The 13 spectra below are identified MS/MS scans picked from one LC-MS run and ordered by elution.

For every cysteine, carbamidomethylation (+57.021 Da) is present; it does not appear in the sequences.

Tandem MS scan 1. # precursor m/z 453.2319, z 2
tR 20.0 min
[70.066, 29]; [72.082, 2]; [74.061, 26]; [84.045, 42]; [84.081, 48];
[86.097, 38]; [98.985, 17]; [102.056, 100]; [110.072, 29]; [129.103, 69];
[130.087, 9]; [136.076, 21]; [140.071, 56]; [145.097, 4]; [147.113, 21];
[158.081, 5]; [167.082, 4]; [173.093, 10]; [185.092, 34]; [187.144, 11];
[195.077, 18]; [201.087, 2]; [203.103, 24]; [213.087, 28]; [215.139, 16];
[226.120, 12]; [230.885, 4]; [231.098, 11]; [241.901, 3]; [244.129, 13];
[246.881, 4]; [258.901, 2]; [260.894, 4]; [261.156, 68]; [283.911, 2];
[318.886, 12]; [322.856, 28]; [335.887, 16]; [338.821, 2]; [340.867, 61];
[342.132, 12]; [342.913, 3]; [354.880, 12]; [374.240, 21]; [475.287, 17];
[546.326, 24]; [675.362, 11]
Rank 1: ETEATLNK
Match confidence: 0.99
Mods: none
Chemical formula: C37H64N10O16
Monoisotopic mass: 904.4502 Da
Identified fragments:
ion	m/z
y1+	147.113
y2+	261.156
y3+	374.240
y4+	475.287
y5+	546.326
y6+	675.362
b2+	231.098
y1-H2O+	129.103
y1-NH3+	130.087
y2-NH3+	244.129
b2-H2O+	213.087
b3-H2O+	342.132
a1+	102.056
a2+	203.103
immonium T	74.061
immonium E-H2O	84.045
immonium K-NH3	84.081
immonium L/I	86.097

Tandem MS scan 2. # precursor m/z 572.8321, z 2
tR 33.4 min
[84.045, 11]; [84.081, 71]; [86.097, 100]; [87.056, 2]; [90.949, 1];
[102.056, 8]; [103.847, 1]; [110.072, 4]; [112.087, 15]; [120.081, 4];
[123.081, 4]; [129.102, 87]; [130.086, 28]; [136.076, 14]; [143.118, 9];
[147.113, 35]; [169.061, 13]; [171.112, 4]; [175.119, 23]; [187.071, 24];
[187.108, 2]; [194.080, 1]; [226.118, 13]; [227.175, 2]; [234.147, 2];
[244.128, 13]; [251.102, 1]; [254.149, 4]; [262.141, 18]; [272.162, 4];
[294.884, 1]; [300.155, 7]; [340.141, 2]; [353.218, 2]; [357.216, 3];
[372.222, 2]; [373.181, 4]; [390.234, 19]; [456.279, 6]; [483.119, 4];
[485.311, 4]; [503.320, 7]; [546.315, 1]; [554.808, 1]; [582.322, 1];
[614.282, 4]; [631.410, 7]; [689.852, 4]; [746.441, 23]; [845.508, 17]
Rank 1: EGIVDKIKDK
Match confidence: 0.99
Mods: none
Chemical formula: C50H89N13O17
Monoisotopic mass: 1143.6499 Da
Identified fragments:
ion	m/z
y1+	147.113
y2+	262.141
y3+	390.234
y4+	503.320
y5+	631.410
y6+	746.441
y7+	845.508
b2+	187.071
b3+	300.155
y1-H2O+	129.102
y1-NH3+	130.086
y2-H2O+	244.128
y3-H2O+	372.222
y4-H2O+	485.311
b2-H2O+	169.061
a1+	102.056
a3+	272.162
internal-GI-CO	143.118
internal-GI	171.112
internal-DKI	357.216
internal-IVDK	456.279
immonium E-H2O	84.045
immonium K-NH3	84.081
immonium L/I	86.097

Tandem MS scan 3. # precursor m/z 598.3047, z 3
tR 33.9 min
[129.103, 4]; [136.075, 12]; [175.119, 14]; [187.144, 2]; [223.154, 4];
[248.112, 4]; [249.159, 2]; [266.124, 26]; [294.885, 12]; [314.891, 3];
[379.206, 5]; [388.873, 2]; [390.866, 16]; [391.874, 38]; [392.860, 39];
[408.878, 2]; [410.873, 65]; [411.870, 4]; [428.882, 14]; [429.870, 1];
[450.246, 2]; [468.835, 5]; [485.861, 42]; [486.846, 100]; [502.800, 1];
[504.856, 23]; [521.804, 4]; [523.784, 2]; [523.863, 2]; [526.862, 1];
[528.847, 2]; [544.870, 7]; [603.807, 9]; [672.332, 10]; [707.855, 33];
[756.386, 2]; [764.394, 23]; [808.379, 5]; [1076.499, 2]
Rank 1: AGHLAHLERPCVYNR
Match confidence: 0.90
Mods: only the fixed ones
Chemical formula: C77H121N27O21S
Monoisotopic mass: 1791.8951 Da
Identified fragments:
ion	m/z
y1+	175.119
y6+	808.379
y9++	603.807
y10++	672.332
y11++	707.855
y12++	764.394
b3+	266.124
b4+	379.206
b5+	450.246
y8-NH3+	1076.499
b3-H2O+	248.112
immonium Y	136.075

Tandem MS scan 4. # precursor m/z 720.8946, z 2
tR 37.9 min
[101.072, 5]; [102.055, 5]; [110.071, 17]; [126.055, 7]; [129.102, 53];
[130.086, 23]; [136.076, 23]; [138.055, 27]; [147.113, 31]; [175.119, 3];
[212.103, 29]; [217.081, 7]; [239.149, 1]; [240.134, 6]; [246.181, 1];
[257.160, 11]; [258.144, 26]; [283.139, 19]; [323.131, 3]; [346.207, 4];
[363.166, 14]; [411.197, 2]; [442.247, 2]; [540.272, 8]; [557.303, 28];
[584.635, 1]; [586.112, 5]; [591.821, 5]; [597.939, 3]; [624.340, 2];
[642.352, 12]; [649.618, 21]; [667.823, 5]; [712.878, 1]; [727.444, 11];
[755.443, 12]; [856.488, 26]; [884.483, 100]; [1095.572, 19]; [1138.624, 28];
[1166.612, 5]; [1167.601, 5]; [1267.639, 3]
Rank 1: GIRDVTIEPNAQK
Match confidence: 0.99
Mods: none
Chemical formula: C61H105N19O21
Monoisotopic mass: 1439.7732 Da
Identified fragments:
ion	m/z
y1+	147.113
y3+	346.207
y5+	557.303
b6+	642.352
b7+	755.443
b8+	884.483
b10+	1095.572
b11+	1166.612
y1-H2O+	129.102
y1-NH3+	130.086
y2-H2O+	257.160
y2-NH3+	258.144
y5-NH3+	540.272
b6-H2O+	624.340
a7+	727.444
a8+	856.488
a11+	1138.624
internal-PN	212.103
internal-PNA	283.139
internal-PNAQ	411.197
immonium Q	101.072
immonium E	102.055

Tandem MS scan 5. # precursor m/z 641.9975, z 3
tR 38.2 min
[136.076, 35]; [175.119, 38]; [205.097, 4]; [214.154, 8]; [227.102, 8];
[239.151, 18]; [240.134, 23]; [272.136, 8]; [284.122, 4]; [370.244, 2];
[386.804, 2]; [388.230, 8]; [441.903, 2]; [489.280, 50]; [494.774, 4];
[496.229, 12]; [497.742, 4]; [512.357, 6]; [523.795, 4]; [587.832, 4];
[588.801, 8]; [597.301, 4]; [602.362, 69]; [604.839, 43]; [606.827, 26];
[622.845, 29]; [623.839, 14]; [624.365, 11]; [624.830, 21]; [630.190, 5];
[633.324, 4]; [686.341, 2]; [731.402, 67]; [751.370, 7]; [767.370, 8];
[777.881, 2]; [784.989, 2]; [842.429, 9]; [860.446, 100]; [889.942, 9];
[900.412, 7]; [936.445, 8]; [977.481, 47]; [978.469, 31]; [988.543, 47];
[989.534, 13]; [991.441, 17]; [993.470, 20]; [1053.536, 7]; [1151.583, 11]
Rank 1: KQLNSDSYKEELTVNR
Match confidence: 0.99
Mods: none
Chemical formula: C81H134N24O30
Monoisotopic mass: 1922.9698 Da
Identified fragments:
ion	m/z
y1+	175.119
y3+	388.230
y4+	489.280
y5+	602.362
y6+	731.402
y7+	860.446
y8+	988.543
y8++	494.774
y13++	777.881
b3+	370.244
b6+	686.341
b8+	936.445
b10++	597.301
y2-NH3+	272.136
y7-H2O+	842.429
y15-NH3++	889.942
b2-H2O+	239.151
b2-NH3+	240.134
immonium Y	136.076

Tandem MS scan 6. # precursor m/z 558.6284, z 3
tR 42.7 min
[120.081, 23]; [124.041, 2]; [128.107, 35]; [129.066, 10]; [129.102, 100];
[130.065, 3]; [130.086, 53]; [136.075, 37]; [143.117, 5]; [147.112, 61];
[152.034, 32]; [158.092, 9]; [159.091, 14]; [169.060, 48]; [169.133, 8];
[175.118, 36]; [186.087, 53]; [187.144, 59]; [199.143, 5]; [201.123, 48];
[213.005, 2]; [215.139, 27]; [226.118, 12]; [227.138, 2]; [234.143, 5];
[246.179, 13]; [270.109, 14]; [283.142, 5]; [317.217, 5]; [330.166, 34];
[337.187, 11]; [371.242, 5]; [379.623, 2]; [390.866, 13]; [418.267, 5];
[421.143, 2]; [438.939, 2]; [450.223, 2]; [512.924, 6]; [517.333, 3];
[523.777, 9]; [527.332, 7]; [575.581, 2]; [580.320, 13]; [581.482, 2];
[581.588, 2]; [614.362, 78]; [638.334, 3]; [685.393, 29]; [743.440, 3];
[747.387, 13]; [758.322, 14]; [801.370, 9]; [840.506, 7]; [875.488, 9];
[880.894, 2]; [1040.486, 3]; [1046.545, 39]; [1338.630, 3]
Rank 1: GQTIDIGNKDDVTAVK
Match confidence: 0.99
Mods: none
Chemical formula: C70H120N20O27
Monoisotopic mass: 1672.8632 Da
Identified fragments:
ion	m/z
y1+	147.112
y2+	246.179
y3+	317.217
y4+	418.267
y5+	517.333
y7+	747.387
y8+	875.488
y10+	1046.545
y10++	523.777
y11++	580.320
b2+	186.087
y1-H2O+	129.102
y1-NH3+	130.086
y4-NH3++	201.123
b2-NH3+	169.060
b3-NH3+	270.109
a2+	158.092
internal-TI-CO	187.144
internal-TI	215.139
internal-TID	330.166

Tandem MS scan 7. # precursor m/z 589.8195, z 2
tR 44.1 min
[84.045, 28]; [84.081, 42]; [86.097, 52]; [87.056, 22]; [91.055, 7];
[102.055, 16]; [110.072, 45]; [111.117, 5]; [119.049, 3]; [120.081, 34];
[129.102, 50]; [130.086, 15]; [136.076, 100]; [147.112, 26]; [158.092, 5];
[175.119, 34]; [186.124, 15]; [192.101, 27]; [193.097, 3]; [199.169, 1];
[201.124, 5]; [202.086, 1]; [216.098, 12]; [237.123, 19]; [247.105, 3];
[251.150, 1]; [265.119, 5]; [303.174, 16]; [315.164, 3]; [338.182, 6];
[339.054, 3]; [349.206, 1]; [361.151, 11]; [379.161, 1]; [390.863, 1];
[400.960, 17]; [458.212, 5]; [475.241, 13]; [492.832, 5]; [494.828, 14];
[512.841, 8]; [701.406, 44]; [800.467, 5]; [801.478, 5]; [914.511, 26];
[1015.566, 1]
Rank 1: YTNVILHYR
Match confidence: 0.99
Mods: none
Chemical formula: C55H83N15O14
Monoisotopic mass: 1177.6244 Da
Identified fragments:
ion	m/z
y1+	175.119
y2+	338.182
y3+	475.241
y5+	701.406
y6+	800.467
y7+	914.511
y8+	1015.566
b2+	265.119
b3+	379.161
y1-NH3+	158.092
y3-NH3+	458.212
b2-H2O+	247.105
b3-H2O+	361.151
a2+	237.123
internal-TN	216.098
internal-LH	251.150
internal-TNV	315.164
immonium L/I	86.097
immonium N	87.056
immonium H	110.072
immonium Y	136.076

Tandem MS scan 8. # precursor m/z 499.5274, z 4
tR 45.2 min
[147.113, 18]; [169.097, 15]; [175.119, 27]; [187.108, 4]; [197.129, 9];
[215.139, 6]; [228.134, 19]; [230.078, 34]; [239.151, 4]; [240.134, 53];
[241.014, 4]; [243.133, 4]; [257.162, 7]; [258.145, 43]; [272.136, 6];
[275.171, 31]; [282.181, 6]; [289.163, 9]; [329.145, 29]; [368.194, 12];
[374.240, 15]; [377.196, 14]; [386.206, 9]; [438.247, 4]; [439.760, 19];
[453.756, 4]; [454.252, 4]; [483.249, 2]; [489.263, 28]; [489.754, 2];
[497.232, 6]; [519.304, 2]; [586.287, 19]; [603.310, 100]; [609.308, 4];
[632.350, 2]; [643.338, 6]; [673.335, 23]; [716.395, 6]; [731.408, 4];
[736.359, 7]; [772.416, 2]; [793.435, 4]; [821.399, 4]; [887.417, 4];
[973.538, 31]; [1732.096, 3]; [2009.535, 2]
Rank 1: EKQEKPALLNQINDVQK
Match confidence: 0.99
Mods: none
Chemical formula: C86H147N25O29
Monoisotopic mass: 1994.0797 Da
Identified fragments:
ion	m/z
y1+	147.113
y2+	275.171
y3+	374.240
y4+	489.263
y5+	603.310
y6+	716.395
b2+	258.145
b3+	386.206
b5+	643.338
b9++	519.304
y2-H2O+	257.162
y5-NH3+	586.287
b2-H2O+	240.134
b3-H2O+	368.194
b4-H2O+	497.232
b8-H2O++	453.756
b8-NH3++	454.252
internal-PA	169.097
internal-LN	228.134
internal-ND	230.078
internal-PAL	282.181
internal-NDV	329.145

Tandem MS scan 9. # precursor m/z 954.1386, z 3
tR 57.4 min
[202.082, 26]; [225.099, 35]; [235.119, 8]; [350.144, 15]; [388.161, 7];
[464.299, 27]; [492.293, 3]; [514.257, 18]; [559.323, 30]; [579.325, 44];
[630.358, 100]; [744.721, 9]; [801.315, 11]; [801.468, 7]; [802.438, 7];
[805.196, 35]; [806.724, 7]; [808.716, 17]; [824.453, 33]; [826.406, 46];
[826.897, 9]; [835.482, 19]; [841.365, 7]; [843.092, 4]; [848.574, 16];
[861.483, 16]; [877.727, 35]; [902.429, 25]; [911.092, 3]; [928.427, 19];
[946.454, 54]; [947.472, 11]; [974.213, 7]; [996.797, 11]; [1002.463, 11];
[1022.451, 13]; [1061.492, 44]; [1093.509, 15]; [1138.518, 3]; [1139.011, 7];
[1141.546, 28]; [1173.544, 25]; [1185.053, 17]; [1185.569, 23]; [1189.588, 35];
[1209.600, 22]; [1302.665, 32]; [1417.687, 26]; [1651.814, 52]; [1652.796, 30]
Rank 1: IGIAHSPAWFEPHDLKDSNDAPTVSR
Match confidence: 0.90
Mods: none
Chemical formula: C127H190N36O40
Monoisotopic mass: 2859.3940 Da
Identified fragments:
ion	m/z
y5+	559.323
y6+	630.358
y9+	946.454
y10+	1061.492
y11+	1189.588
y12+	1302.665
y13+	1417.687
y15+	1651.814
y15++	826.406
y20++	1141.546
y21++	1185.053
b5+	492.293
b6+	579.325
b11+	1209.600
a5+	464.299
internal-SN	202.082
internal-HS	225.099
internal-PH	235.119
internal-PHD	350.144

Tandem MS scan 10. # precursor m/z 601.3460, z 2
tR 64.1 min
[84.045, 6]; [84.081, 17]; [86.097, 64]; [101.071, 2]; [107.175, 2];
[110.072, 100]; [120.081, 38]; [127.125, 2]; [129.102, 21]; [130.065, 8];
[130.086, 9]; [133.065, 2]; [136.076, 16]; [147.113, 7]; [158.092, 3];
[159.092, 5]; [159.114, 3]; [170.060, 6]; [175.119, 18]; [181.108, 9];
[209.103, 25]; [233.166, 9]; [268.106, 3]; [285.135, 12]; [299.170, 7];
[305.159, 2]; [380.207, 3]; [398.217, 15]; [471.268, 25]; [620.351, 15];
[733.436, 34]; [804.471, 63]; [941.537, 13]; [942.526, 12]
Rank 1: IFHALNALFR
Match confidence: 0.99
Mods: none
Chemical formula: C58H88N16O12
Monoisotopic mass: 1200.6768 Da
Identified fragments:
ion	m/z
y1+	175.119
y5+	620.351
y6+	733.436
y7+	804.471
y8+	941.537
y8++	471.268
b3+	398.217
y1-NH3+	158.092
y2-NH3+	305.159
b3-H2O+	380.207
a2+	233.166
internal-HA-CO	181.108
internal-HA	209.103
internal-FH	285.135
internal-ALN	299.170
immonium L/I	86.097
immonium H	110.072
immonium F	120.081

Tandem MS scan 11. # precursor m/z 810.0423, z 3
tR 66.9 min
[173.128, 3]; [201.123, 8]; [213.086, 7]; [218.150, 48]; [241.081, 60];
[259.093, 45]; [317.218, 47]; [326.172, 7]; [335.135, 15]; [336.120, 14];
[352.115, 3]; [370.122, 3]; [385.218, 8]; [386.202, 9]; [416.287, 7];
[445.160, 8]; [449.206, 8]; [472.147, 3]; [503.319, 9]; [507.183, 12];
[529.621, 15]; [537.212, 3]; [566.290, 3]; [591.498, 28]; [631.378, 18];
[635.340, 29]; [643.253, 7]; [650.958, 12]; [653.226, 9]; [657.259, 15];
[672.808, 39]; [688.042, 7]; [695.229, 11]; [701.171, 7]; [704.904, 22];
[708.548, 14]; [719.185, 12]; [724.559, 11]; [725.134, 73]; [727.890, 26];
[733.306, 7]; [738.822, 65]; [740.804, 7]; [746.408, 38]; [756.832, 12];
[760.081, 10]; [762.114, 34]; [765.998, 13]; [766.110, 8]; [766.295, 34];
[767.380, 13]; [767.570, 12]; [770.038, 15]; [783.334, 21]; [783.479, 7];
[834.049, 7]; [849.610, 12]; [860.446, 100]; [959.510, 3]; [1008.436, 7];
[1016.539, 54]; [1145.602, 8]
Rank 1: NGYGDYLIEEEEGVNDQSVVAK
Match confidence: 0.99
Mods: none
Chemical formula: C104H158N26O41
Monoisotopic mass: 2427.1078 Da
Identified fragments:
ion	m/z
y2+	218.150
y3+	317.218
y4+	416.287
y5+	503.319
y6+	631.378
y7+	746.408
y8+	860.446
y9+	959.510
y10+	1016.539
b3+	335.135
b5+	507.183
b7+	783.334
y2-NH3+	201.123
b6-NH3+	653.226
b7-NH3+	766.295
b9-NH3+	1008.436
internal-YGD	336.120
internal-EEEG	445.160
internal-GDYL	449.206

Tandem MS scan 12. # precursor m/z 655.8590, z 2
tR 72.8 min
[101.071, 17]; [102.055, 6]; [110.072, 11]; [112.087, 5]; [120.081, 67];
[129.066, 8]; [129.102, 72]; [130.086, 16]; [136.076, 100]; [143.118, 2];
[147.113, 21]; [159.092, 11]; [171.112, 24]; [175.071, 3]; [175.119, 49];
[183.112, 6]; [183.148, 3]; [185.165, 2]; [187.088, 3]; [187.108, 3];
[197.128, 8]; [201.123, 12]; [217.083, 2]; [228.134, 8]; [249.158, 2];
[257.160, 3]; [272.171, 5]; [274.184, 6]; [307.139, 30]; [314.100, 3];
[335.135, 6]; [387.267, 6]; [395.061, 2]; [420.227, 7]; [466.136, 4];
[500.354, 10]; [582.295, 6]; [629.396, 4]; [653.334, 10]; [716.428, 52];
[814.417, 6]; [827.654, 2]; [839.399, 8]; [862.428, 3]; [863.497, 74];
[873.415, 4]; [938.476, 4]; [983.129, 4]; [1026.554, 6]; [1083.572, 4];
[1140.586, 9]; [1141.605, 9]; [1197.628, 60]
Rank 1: IGGGYFSELIVR
Match confidence: 0.99
Mods: none
Chemical formula: C61H95N15O17
Monoisotopic mass: 1309.7030 Da
Identified fragments:
ion	m/z
y1+	175.119
y2+	274.184
y3+	387.267
y4+	500.354
y5+	629.396
y6+	716.428
y7+	863.497
y8+	1026.554
y9+	1083.572
y10+	1140.586
y11+	1197.628
b2+	171.112
b3+	228.134
y2-NH3+	257.160
a2+	143.118
internal-SE	217.083
internal-GGGY	335.135
immonium E	102.055
immonium R-NH3	112.087
immonium F	120.081
immonium Y	136.076

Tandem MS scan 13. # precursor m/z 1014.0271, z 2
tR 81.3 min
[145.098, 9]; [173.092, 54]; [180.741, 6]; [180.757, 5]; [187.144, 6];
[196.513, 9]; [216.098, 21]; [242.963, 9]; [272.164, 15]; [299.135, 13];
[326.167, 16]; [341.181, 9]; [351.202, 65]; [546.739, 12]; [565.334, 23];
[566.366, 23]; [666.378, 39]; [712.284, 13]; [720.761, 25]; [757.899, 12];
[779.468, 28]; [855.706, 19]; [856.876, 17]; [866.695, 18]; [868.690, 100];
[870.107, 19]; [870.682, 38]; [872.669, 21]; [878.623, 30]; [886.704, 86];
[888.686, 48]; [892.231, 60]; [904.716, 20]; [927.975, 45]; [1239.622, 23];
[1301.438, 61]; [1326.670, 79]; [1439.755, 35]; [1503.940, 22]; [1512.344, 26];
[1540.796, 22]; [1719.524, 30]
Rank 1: TAVNTTLSGCTAALTTLFGK
Match confidence: 0.99
Mods: only the fixed ones
Chemical formula: C87H147N23O30S
Monoisotopic mass: 2026.0405 Da
Identified fragments:
ion	m/z
y3+	351.202
y5+	565.334
y6+	666.378
y7+	779.468
y12+	1239.622
y13+	1326.670
y14+	1439.755
y15+	1540.796
y18++	927.975
b2+	173.092
b3+	272.164
a2+	145.098

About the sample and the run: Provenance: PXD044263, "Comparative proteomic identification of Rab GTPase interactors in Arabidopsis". Derived from Arabidopsis thaliana. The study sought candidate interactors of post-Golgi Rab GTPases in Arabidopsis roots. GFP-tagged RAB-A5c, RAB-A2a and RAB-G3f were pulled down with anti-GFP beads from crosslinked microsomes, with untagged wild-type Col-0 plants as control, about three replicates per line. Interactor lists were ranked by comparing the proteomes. Sample details: strain: Col-0; material: roots; treatment: naphthyl acetic acid; dose: 5 µM; time: 3 days after treatment (17 days growth); medium: 0.3x Murashige and Skoog, 1% sucrose, liquid; extract: anti-GFP co-immunoprecipitation of crosslinked microsomes. The peptides result from digestion with trypsin. Instrument of acquisition: Q Exactive.